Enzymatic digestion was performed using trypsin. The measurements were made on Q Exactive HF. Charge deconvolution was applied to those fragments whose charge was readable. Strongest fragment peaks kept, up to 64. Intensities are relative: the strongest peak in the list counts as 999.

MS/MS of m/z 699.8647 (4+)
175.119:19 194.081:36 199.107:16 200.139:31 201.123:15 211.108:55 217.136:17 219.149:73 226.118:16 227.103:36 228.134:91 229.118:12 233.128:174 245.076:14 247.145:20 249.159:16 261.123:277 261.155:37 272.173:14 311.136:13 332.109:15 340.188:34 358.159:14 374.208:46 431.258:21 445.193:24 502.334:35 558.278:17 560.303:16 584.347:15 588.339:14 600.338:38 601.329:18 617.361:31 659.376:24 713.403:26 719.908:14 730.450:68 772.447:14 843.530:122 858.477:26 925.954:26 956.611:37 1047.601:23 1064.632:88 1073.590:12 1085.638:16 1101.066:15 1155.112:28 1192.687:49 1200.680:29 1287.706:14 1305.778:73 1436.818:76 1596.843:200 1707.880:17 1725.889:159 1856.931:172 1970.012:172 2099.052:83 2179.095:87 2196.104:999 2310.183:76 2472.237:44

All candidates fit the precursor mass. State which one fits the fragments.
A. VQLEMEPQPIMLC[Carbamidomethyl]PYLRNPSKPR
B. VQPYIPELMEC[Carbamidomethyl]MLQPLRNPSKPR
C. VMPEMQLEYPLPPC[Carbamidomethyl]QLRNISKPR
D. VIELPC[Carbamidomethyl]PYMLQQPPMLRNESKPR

(B)
Totals of matched b and y ions: 8 for A, 17 for B, 3 for C and 3 for D.

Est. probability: 99%
What each peak is:
m/z 2196.104: y18
m/z 261.123: internal PY
m/z 1596.843: y13
m/z 233.128: internal PY-CO
m/z 1856.931: y15
m/z 1970.012: y16
m/z 1725.889: y14
m/z 228.134: b2
m/z 1064.632: y9
m/z 2179.095: y18-NH3
m/z 2099.052: b17
m/z 1436.818: y12
m/z 1305.778: y11
m/z 211.108: b2-NH3
m/z 1192.687: y10
m/z 374.208: internal PYI
m/z 2472.237: y20
m/z 227.103: internal PE
m/z 340.188: internal IPE
m/z 200.139: a2
m/z 1155.112: y19++
m/z 1047.601: y9-NH3
m/z 175.119: y1
m/z 601.329: b5
m/z 1707.880: y14-H2O
m/z 226.118: internal QP
m/z 199.107: internal PE-CO
m/z 584.347: y5
m/z 588.339: y10-NH3++
m/z 272.173: y2